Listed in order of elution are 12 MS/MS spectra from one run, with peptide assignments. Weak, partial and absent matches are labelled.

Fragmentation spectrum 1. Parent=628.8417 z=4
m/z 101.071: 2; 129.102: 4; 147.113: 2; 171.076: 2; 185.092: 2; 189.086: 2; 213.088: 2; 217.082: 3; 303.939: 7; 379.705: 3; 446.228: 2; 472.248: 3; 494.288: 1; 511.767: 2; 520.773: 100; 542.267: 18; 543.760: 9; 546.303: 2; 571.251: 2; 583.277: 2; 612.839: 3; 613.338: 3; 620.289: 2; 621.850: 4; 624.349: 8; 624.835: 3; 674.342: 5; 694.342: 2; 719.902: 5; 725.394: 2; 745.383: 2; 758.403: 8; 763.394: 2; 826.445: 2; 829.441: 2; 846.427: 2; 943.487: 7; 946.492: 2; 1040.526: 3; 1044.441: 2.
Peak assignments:
m/z 147.113: y1
m/z 446.228: y4
m/z 758.403: y7
m/z 379.705: y7 2+
m/z 946.492: y9
m/z 763.394: y15 2+
m/z 129.102: b2 2+
m/z 494.288: b8 2+
m/z 621.850: b11 2+
m/z 719.902: b13 2+
m/z 612.839: b11-H2O 2+
m/z 613.338: b11-NH3 2+
m/z 624.349: parent-H2O 4+
m/z 101.071: immonium Q
Match: KKEQKPFTPASPVQSTPSKPSDK
Certainty: 90%
Alternatives: none found
PTMs: none
Matched intensity: 21%
From protein: Calpastatin (Cast, P51125)
Residues: 209-231
Observed mass: 2511.338 Da

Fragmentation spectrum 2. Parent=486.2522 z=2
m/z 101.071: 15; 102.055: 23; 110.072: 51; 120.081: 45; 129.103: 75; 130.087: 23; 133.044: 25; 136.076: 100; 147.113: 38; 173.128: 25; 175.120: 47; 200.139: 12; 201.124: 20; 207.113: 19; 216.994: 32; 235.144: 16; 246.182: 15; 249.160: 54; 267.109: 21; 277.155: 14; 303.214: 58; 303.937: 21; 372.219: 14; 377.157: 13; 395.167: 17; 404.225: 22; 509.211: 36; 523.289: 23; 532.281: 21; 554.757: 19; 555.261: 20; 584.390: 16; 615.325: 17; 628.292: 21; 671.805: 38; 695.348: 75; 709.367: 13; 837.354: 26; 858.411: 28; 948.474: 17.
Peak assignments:
m/z 175.120: y1
m/z 404.225: y4
m/z 532.281: y5
m/z 695.348: y6
m/z 858.411: y7
m/z 277.155: b2
m/z 249.160: a2
m/z 101.071: immonium Q
m/z 136.076: immonium Y
Match: IYYQAASR
Certainty: 98%
Alternatives: none found
PTMs: none
Matched intensity: 32%
From protein: Receptor-type tyrosine-protein phosphatase mu (Ptprm, P28828)
Residues: 700-707
Observed mass: 970.490 Da

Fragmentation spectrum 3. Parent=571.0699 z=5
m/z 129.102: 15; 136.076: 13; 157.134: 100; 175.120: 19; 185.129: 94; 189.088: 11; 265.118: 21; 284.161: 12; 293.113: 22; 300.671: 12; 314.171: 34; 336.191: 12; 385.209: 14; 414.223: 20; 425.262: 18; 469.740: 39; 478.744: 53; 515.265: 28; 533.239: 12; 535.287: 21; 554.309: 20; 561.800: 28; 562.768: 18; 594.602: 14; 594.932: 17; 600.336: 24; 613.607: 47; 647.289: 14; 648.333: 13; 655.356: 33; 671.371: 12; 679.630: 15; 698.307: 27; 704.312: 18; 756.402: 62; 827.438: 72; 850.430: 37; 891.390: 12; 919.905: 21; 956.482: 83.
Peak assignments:
m/z 533.239: y8 2+
m/z 189.088: b2
m/z 600.336: b6
m/z 671.371: b7
m/z 129.102: y1-H2O
m/z 284.161: b3-H2O
Match: TSIVQAAAGGGTGGGSNNGKTPVC[+57.0215]HQC[+57.0215]HK
Certainty: 60%
Alternatives: anything else (confidence 40%)
Observed mass: 2850.313 Da

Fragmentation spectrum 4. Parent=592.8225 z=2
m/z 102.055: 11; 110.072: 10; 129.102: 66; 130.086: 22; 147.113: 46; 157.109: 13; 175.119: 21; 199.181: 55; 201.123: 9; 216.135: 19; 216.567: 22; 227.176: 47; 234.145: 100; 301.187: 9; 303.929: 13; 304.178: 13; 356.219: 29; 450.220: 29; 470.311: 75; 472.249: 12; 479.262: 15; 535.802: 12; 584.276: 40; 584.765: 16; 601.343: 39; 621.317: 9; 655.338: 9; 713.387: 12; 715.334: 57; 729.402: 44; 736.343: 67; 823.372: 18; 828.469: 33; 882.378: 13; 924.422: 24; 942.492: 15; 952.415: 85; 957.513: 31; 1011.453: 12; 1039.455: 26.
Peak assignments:
m/z 175.119: y1
m/z 470.311: y4
m/z 713.387: y6
m/z 472.249: b4
m/z 715.334: b6
m/z 157.109: y1-H2O
Match: RSLDQDPVVR
Certainty: 90%
Alternatives: none found
PTMs: none
Matched intensity: 16%
From protein: Heat shock protein 105 kDa (Hsph1, Q61699)
Residues: 773-782
Observed mass: 1183.630 Da
Further peaks fit a co-eluting peptide: LLEVQGSRPGK, charge 2, m/z 592.34; its peaks: y1 147.113, b2 227.176, y3 301.187, b3 356.219, y6 601.343, y7 729.402, y8 828.469, y9 957.513

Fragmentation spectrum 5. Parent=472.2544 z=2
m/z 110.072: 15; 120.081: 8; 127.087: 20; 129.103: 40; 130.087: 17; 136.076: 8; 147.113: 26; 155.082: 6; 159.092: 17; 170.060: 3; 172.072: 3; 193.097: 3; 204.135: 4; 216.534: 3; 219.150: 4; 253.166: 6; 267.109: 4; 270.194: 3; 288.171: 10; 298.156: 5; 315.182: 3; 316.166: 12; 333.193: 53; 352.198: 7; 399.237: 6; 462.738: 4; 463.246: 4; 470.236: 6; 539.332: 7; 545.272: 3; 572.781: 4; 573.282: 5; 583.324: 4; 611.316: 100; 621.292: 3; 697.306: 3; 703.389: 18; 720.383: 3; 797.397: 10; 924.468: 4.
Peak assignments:
m/z 147.113: y1
m/z 333.193: y2
m/z 545.272: y4
m/z 270.194: b2
m/z 399.237: b3
m/z 611.316: b5
m/z 797.397: b6
m/z 129.103: y1-H2O
m/z 130.087: y1-NH3
m/z 315.182: y2-H2O
m/z 316.166: y2-NH3
m/z 253.166: b2-NH3
m/z 463.246: parent-H2O 2+
m/z 159.092: immonium W
Match: LREPDWK
Certainty: 99%
Alternatives: none found
PTMs: none
Matched intensity: 64%
Observed mass: 942.494 Da
Further peaks fit a co-eluting peptide: GPNGYGFHLHGEK, charge 3, m/z 471.56; its peaks: b2 155.082, y4 470.236, y5 583.324, y6 720.383, y8 924.468

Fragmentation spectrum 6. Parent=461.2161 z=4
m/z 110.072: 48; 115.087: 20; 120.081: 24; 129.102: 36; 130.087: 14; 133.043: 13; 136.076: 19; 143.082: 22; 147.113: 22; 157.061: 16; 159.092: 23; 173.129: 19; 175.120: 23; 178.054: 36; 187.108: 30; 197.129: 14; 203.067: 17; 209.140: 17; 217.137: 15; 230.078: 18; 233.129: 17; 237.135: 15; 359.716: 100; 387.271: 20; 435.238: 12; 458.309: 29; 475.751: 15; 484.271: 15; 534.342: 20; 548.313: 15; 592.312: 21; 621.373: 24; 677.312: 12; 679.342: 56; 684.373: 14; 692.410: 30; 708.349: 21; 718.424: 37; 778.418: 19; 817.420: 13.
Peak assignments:
m/z 147.113: y1
m/z 475.751: y7 2+
m/z 230.078: b2
m/z 129.102: y1-H2O
m/z 130.087: y1-NH3
m/z 120.081: immonium F
m/z 136.076: immonium Y
m/z 159.092: immonium W
Match: NDGNYRGDPNWFMKK
Certainty: 60%
Alternatives: anything else (confidence 40%)
Observed mass: 1840.835 Da

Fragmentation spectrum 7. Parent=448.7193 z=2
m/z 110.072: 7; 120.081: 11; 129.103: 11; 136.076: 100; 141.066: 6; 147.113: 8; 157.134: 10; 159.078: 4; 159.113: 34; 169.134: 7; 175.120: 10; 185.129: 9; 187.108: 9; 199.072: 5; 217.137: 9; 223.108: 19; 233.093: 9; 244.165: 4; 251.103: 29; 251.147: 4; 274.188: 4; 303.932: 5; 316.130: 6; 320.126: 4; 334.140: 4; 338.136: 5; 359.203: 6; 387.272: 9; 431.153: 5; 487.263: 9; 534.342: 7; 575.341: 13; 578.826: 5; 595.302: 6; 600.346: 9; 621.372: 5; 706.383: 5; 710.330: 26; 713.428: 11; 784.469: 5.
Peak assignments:
m/z 175.120: y1
m/z 595.302: y4
m/z 710.330: y5
m/z 187.108: b2
m/z 159.113: a2
m/z 120.081: immonium F
Match: SVDC[+57.0215]FLR
Certainty: 85%
Alternatives: anything else (confidence 15%)
PTMs: carbamidomethylation on C4
Matched intensity: 21%
Observed mass: 895.424 Da
Further peaks fit a co-eluting peptide: LALIQPSR, charge 2, m/z 449.28; its peaks: b2 185.129, y3 359.203, y4 487.263, y5 600.346, y6 713.428, y7 784.469

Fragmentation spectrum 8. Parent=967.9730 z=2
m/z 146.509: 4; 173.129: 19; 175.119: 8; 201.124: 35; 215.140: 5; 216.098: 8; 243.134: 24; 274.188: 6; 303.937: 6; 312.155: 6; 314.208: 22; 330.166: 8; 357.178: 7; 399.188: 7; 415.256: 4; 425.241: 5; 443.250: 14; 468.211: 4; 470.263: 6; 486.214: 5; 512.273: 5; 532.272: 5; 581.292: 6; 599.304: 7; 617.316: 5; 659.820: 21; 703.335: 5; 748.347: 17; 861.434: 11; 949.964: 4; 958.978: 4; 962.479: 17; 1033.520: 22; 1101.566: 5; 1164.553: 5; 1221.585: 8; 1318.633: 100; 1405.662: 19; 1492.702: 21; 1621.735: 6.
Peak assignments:
m/z 175.119: y1
m/z 274.188: y2
m/z 532.272: y4
m/z 748.347: y6
m/z 861.434: y7
m/z 962.479: y8
m/z 1033.520: y9
m/z 1164.553: y10
m/z 1221.585: y11
m/z 1318.633: y12
m/z 659.820: y12 2+
m/z 1405.662: y13
m/z 703.335: y13 2+
m/z 1492.702: y14
m/z 1621.735: y15
m/z 201.124: b2
m/z 314.208: b3
m/z 443.250: b4
m/z 617.316: b6
m/z 425.241: b4-H2O
m/z 512.273: b5-H2O
m/z 599.304: b6-H2O
m/z 173.129: a2
m/z 415.256: a4
m/z 958.978: parent-H2O 2+
m/z 215.140: int TL
m/z 243.134: int LE
m/z 312.155: int LES-H2O
m/z 330.166: int LES
Match: SILESSPGMATLSEEEVR
Certainty: 99%
Alternatives: none found
PTMs: none
Matched intensity: 87%
From protein: Calcitonin (Calca, P70160)
Residues: 30-47
Observed mass: 1933.931 Da

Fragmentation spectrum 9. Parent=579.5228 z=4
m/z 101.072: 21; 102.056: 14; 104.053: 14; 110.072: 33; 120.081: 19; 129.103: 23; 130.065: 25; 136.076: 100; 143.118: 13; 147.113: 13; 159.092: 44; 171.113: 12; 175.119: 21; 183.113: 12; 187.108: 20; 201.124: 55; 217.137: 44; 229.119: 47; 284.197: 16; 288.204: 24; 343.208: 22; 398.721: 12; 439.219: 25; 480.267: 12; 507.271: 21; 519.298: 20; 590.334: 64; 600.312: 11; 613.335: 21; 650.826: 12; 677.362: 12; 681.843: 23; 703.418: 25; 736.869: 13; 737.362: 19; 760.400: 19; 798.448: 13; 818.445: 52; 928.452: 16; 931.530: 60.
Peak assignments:
m/z 175.119: y1
m/z 507.271: y4
m/z 101.072: immonium Q
m/z 102.056: immonium E
m/z 104.053: immonium M
m/z 120.081: immonium F
Match: KFPNQEDFKDMIEDAGFQR
Certainty: 60%
Alternatives: anything else (confidence 40%)
Observed mass: 2314.062 Da
Further peaks fit a co-eluting peptide: EVLDIAAGMIK, charge 2, m/z 580.32; its peaks: y1 147.113, b2 229.119, y5 519.298, y6 590.334, y7 703.418, y8 818.445, y9 931.530

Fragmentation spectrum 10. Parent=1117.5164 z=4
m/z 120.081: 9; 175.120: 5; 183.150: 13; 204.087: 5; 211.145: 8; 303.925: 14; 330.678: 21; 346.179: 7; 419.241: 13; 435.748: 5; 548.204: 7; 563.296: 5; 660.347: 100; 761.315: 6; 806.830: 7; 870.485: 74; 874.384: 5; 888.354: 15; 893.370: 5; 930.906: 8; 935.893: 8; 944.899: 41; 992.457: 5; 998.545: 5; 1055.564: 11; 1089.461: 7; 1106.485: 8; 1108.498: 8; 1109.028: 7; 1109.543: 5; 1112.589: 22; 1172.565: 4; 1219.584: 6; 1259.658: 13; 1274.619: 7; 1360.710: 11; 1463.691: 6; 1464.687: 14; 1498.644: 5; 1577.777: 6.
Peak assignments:
m/z 175.120: y1
m/z 419.241: y3
m/z 563.296: y5
m/z 660.347: y6
m/z 330.678: y6 2+
m/z 870.485: y8
m/z 435.748: y8 2+
m/z 998.545: y9
m/z 1055.564: y10
m/z 1112.589: y11
m/z 1259.658: y12
m/z 1360.710: y13
m/z 806.830: b14 2+
m/z 888.354: b15 2+
m/z 944.899: b16 2+
m/z 1109.028: y21-NH3 2+
m/z 935.893: b16-H2O 2+
m/z 183.150: int IP-CO
m/z 211.145: int IP
m/z 346.179: int PFT
m/z 548.204: int PGDYD
m/z 120.081: immonium F
Match: MSC[+57.0215]KDNKDGSC[+57.0215]TVEYIPFTPGDYDVNITFGGQPIPGSPFR
Certainty: 90%
Alternatives: none found
PTMs: carbamidomethylation on C3 and carbamidomethylation on C11
Matched intensity: 77%
From protein: Filamin-C (Flnc, Q8VHX6)
Residues: 1396-1435
Observed mass: 4466.036 Da

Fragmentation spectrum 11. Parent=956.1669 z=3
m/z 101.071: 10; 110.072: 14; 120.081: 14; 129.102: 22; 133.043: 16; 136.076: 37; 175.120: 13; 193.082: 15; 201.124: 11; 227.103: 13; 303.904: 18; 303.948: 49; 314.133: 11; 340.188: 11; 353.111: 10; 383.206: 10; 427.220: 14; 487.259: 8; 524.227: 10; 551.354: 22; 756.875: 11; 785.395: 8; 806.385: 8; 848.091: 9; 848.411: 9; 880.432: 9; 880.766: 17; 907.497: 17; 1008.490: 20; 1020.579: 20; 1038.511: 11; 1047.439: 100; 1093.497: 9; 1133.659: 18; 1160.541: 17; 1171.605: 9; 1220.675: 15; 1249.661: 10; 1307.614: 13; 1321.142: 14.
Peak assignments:
m/z 175.120: y1
m/z 1047.439: y9
m/z 524.227: y9 2+
m/z 1160.541: y10
m/z 1307.614: y11
m/z 907.497: b8
m/z 1020.579: b9
m/z 1133.659: b10
m/z 314.133: int SPE
m/z 340.188: int PEL
m/z 427.220: int ISPE
m/z 487.259: int PELF
m/z 101.071: immonium Q
m/z 110.072: immonium H
m/z 120.081: immonium F
Match: SQTHLQIVLISPELFIPVEDDAMDR
Certainty: 90%
Alternatives: none found
PTMs: none
Matched intensity: 43%
From protein: Dipeptidyl peptidase 8 (Dpp8, Q80YA7)
Residues: 392-416
Observed mass: 2865.479 Da

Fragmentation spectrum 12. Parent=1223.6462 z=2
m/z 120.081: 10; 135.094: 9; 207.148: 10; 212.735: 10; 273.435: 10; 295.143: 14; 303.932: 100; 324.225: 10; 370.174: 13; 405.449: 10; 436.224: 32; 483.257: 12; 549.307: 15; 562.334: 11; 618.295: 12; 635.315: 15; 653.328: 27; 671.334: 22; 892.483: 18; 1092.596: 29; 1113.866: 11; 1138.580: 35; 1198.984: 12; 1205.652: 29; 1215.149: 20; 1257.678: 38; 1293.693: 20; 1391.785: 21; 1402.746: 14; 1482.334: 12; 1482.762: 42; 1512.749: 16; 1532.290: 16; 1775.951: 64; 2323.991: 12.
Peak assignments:
m/z 436.224: y4
m/z 549.307: y5
m/z 892.483: y8
m/z 1092.596: y10
m/z 1391.785: y13
m/z 1775.951: y17
m/z 483.257: b5
m/z 671.334: b7
m/z 653.328: b7-H2O
m/z 370.174: int GPSQ
Match: LGPSQSTPTGESVISITELISAMK
Certainty: 90%
Alternatives: none found
PTMs: none
Matched intensity: 34%
From protein: Mitochondrial proton/calcium exchanger protein (Letm1, Q9Z2I0)
Residues: 634-657
Observed mass: 2445.278 Da

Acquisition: The specimen is from Mus musculus. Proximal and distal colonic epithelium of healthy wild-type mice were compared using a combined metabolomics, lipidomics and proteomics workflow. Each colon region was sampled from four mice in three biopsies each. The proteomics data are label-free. Cleaved with trypsin. Instrument: Q Exactive HF-X (fragmentation by HCD).